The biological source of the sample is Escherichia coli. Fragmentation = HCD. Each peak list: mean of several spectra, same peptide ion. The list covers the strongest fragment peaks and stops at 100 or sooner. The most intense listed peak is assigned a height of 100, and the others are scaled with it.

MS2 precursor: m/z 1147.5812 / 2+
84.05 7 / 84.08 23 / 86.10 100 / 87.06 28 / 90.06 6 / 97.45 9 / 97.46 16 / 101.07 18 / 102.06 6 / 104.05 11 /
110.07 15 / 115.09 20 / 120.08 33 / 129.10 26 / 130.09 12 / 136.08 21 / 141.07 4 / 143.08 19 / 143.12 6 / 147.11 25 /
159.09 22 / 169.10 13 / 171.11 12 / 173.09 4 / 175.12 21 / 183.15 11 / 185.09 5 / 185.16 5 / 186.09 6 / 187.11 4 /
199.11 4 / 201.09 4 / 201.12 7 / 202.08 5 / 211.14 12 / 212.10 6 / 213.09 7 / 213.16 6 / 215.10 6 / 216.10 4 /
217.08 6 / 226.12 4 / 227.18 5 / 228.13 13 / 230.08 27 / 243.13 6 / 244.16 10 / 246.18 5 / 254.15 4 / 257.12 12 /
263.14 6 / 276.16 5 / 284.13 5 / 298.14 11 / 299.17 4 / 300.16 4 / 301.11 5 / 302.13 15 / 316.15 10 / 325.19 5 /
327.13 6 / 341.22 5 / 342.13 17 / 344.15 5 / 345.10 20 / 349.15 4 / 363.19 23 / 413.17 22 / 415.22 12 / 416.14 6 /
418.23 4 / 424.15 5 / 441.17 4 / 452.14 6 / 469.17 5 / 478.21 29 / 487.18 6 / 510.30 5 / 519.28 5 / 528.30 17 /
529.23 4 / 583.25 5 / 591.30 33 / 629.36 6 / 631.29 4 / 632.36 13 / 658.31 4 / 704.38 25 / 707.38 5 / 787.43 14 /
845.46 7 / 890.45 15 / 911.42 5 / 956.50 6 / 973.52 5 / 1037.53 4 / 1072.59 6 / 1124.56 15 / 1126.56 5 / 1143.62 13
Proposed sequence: ITKAANDDLLN[Deamidated]SFWLLDSEK (70%); ITKAAN[Deamidated]DDLLNSFWLLDSEK (25%)
Protein: Autonomous glycyl radical cofactor (grcA, P68066)
Protein positions: 7-26
Protein's organism: Escherichia coli
Interpreted peaks (first sequence):
- y1, 147.11
- y2, 276.16
- y3, 363.19
- y4, 478.21
- y5, 591.30
- y6, 704.38
- y7, 890.45
- y8, 1037.53
- y9, 1124.56
- b10^2, 528.30
- y1-H2O, 129.10
- y1-NH3, 130.09
- b10-H2O^2, 519.28
- int. AAN, 257.12
- int. LN[Deamidated]S-H2O, 298.14
- int. AND, 301.11
- int. LN[Deamidated]S, 316.15
- int. DDL, 344.15
- int. NDD, 345.10
- int. ANDD, 416.14
- immonium E-H2O, 84.05
- immonium K-NH3, 84.08
- immonium L/I, 86.10
- immonium N, 87.06
- immonium E, 102.06
- immonium F, 120.08
- immonium W, 159.09